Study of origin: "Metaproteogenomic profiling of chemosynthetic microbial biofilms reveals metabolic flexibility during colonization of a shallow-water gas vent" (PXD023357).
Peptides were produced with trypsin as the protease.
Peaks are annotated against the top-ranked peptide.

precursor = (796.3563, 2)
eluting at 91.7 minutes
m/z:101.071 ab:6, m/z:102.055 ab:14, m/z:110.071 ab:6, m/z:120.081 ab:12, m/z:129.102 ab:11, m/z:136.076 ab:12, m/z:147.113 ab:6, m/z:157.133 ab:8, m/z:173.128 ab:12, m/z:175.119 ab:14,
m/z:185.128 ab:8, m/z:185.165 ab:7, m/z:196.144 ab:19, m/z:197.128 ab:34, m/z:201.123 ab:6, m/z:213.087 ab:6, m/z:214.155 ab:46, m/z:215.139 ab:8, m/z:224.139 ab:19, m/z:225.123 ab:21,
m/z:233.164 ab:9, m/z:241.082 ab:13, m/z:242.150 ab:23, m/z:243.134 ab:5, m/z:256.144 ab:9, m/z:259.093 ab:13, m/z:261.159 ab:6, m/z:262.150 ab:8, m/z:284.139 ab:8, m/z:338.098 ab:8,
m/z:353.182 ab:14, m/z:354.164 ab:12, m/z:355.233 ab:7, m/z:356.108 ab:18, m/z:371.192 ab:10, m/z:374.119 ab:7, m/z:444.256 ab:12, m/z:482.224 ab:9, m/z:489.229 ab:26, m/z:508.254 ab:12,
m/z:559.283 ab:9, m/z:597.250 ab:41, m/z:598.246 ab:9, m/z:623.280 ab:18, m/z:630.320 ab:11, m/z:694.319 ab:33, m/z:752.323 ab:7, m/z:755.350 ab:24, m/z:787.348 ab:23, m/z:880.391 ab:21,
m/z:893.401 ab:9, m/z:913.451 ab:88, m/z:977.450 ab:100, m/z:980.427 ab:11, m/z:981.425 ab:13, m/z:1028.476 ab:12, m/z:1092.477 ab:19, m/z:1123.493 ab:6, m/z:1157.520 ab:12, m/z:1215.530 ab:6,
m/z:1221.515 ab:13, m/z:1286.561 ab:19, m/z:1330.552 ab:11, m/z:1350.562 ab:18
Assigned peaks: 175.119 y1 +R | 694.319 y6 | 880.391 y7 +W | 977.450 y8 +P | 489.229 y8^2 | 1092.477 y9 +D | 1221.515 y10 +E | 1350.562 y11 +Q[Deamidated] | 242.150 b2 +QL | 371.192 b3 +Q[Deamidated] | 630.320 y6-64 | 913.451 y8-64 | 1028.476 y9-64 | 1157.520 y10-64 | 1286.561 y11-64 | 224.139 b2-18 | 225.123 b2-17 | 353.182 b3-18 | 354.164 b3-17 | 482.224 b4-18 | 597.250 b5-18 | 101.071 a1 | 214.155 a2 | 787.348 precursor-18^2 | 213.087 int(DP) | 215.139 int(LQ[Deamidated]-28) | 241.082 int(Q[Deamidated]E-18) | 243.134 int(LQ[Deamidated]) | 256.144 int(PW-28) | 259.093 int(Q[Deamidated]E) | 284.139 int(PW) | 356.108 int(Q[Deamidated]ED-18) | 374.119 int(Q[Deamidated]ED) | 102.055 imm E
Best hit: QLQ[Deamidated]EDPWSDM[Oxidation]VAR - 99%
Chemical formula: C67H102N18O25S
Calculated mass: 1590.6984 Da
Matched intensity: 68%
Bonds covered: 7 of 12
Precursor neutral mass: 1590.698 Da
Order not shown by the fragments: Q1-L2, S8-A12